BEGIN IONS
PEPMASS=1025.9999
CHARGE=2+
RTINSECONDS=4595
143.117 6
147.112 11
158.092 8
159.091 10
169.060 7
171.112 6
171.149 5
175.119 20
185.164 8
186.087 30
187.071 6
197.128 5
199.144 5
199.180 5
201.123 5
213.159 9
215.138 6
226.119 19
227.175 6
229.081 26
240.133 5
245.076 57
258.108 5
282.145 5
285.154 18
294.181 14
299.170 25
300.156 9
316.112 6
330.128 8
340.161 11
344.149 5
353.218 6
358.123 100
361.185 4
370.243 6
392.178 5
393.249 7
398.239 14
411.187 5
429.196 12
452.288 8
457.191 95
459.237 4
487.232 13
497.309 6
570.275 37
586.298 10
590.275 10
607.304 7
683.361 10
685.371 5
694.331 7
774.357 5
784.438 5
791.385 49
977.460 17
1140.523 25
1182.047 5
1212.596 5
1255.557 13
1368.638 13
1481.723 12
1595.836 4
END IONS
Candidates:
#1 [Acetyl]-ADEVILLDYWPSPFGMR (99%)
Modified residues: acetylation on the N-terminus
Molecular formula: C96H139N21O27S
Calculated mass: 2049.9870 Da
Precursor error: -0.9 ppm
Cleavages seen: 12 of 16
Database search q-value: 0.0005
Observed mass: 2049.985 Da
Annotated peaks: 175.119 = y1, 607.304 = y5, 694.331 = y6, 791.385 = y7, 977.460 = y8, 1140.523 = y9, 1255.557 = y10, 1368.638 = y11, 1481.723 = y12, 229.081 = b2, 358.123 = b3, 457.191 = b4, 570.275 = b5, 683.361 = b6, 158.092 = y1-NH3, 590.275 = y5-NH3, 774.357 = y7-NH3, 330.128 = a3, 429.196 = a4, 185.164 = VI-CO internal, 199.180 = IL-CO internal, 213.159 = VI internal, 227.175 = IL internal, 245.076 = DE internal, 282.145 = PSP internal, 392.178 = LDY internal, 159.091 = Imm-W

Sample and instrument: Protease: trypsin. The peptide ions were fragmented by HCD.